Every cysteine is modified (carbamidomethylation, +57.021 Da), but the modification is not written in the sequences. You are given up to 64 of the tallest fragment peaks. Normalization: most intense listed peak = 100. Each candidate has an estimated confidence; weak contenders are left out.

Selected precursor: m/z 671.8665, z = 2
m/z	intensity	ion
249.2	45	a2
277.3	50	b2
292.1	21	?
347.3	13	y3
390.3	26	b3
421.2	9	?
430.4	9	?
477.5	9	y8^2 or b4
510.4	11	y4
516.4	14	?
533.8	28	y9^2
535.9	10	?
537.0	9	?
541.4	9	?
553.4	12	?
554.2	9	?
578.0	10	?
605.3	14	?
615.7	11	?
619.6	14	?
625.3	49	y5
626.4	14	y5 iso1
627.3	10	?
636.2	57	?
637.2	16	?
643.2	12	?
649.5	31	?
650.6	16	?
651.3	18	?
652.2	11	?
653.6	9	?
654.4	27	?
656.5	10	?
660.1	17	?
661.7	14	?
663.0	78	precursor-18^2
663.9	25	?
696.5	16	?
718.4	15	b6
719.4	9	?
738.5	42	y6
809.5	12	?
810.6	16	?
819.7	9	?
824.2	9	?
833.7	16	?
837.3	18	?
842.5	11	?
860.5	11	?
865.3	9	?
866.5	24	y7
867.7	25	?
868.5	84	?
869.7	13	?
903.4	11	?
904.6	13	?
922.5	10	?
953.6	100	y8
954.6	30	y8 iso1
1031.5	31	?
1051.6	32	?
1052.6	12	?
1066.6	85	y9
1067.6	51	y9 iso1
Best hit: LYISQIDYTVK (0.99)
Mods: none | Explained intensity: 46% | Bonds covered: 7 of 10 | Observed mass: 1341.718 Da

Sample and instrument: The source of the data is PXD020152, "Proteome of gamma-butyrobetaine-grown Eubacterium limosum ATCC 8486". Organism of origin: Eubacterium limosum. The sample: strain: ATCC 8486; genome: CP019962.1; material: cells; treatment: gamma-butyrobetaine as growth substrate; dose: 50 mM; medium: defined anaerobic low salt medium. The proteins underwent trypsin digestion. Measurements were performed with Orbitrap Fusion as the instrument. Fragments were measured at unit resolution, so match them within 0.5 m/z.